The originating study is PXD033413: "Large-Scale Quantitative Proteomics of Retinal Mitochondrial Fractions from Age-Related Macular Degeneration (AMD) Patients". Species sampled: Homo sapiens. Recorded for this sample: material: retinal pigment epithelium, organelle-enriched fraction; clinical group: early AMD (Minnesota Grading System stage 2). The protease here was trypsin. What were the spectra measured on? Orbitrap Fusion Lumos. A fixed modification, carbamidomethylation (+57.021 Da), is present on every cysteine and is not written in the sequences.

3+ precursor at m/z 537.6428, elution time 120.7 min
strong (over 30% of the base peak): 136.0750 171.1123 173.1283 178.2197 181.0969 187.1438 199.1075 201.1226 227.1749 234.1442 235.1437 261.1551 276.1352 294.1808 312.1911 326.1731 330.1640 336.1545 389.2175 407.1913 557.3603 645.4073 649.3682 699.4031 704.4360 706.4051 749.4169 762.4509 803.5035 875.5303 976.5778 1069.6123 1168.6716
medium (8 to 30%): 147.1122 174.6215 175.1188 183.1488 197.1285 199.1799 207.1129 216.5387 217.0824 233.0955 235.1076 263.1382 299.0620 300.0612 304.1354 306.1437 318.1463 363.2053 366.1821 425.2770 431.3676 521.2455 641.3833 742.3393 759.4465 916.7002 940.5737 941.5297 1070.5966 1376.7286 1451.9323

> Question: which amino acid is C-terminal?
Lysine, symbol K.

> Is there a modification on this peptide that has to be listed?
Negative.

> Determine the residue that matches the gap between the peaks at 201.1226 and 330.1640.
The gap amounts to 129.0414; the matching residue is glutamate (E) at residue mass 129.0426.

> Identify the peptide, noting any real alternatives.
LSELVEHVFPLLSK (99%)

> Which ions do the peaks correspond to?
y1 (147.1122) | y2 (234.1442) | y5 (557.3603) | y6 (704.4360) | y7 (803.5035) | y8 (940.5737) | y9 (1069.6123) | y10 (1168.6716) | y11(2+) (641.3833) | y13(2+) (749.4169) | b2 (201.1226) | b3 (330.1640) | a2 (173.1283)

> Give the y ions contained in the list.
y1, y2, y5, y6, y7, y8, y9, y10, y11 and y13.